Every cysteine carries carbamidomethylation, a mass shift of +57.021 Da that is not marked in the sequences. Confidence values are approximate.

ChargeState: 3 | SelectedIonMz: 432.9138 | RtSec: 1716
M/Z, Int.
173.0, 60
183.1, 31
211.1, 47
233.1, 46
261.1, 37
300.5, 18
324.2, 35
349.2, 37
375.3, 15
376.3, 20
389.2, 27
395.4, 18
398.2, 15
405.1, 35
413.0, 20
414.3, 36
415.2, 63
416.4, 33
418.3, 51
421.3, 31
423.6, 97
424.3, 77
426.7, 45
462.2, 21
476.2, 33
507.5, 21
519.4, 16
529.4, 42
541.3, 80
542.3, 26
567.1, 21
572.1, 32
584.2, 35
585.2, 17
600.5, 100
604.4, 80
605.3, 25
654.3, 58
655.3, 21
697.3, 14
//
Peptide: PGEEGNIAIRIK (99%)
Mods: none
Precursor mass error: -0.1 ppm
Bonds covered: 7 of 11
Neutral mass: 1295.720 Da
Termini: one end was not made by the enzyme
Stretches of unproven order: P1-G2, E4-G5, I9-R10, I11-K12
Matched peaks: 349.2 is b7++, 414.3 is y7++, 507.5 is y9++, 519.4 is b10++, 529.4 is y4, 572.1 is y10++, 584.2 is b6, 585.2 is b6 isotope, 600.5 is y5 or y11++, 697.3 is b7

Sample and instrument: Conditions of this sample: run type: standard; material: synthetic tryptic peptide pool. Precursors were fragmented using CID; instrument: Orbitrap Fusion ETD. The fragment scans are low resolution (about ±0.5 m/z). Material: synthetic peptides.